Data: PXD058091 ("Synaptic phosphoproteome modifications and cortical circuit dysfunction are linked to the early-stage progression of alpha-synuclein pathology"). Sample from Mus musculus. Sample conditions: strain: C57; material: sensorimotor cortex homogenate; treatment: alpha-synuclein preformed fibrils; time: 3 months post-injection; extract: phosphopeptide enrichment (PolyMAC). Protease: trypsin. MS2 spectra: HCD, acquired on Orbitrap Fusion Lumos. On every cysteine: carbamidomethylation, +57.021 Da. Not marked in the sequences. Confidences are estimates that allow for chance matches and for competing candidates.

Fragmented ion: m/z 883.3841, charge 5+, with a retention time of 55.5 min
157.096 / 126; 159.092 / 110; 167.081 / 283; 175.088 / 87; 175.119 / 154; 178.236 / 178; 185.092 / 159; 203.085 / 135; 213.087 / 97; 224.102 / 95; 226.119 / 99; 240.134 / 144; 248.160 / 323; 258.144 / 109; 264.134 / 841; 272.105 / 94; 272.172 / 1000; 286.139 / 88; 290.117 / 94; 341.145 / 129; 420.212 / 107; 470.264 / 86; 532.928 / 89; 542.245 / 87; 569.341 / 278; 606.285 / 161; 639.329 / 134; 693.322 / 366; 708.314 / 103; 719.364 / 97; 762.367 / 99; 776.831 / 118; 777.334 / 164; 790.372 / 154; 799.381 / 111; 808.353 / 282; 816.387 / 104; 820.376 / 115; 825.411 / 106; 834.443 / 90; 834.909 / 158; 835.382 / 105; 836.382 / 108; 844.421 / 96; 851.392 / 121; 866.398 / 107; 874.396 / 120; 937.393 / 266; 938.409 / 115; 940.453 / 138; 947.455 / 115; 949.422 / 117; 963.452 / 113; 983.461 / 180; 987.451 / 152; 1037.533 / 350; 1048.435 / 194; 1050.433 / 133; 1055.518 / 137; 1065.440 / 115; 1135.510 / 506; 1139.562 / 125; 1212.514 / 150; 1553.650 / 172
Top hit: MASPPPSGPPSAAHTPFHQS(+79.97)PVEEKSEPQDFQEDSWGDTK [0.45] or MASPPPSGPPSAAHT(+79.97)PFHQSPVEEKSEPQDFQEDSWGDTK [0.20] or MASPPPSGPPSAAHTPFHQSPVEEKS(+79.97)EPQDFQEDSWGDTK [0.10] or MASPPPSGPPS(+79.97)AAHTPFHQSPVEEKSEPQDFQEDSWGDTK [0.05] or something unlisted [0.20]
Positional isomers that this scan does not fully resolve.
From protein: Microtubule-associated protein 1A (Map1a, Q9QYR6); Location: 989-1028
Assignments under the best match:
248.160 → y2
420.212 → y4
606.285 → y5
693.322 → y6
808.353 → y7
937.393 → y8
1065.440 → y9
1212.514 → y10
776.831 → y13++
203.085 → b2
290.117 → b3
1048.435 → y9-NH3
272.105 → b3-H2O
175.088 → a2
341.145 → int(PQD)
159.092 → Imm-W
777.334 → y13++ M+1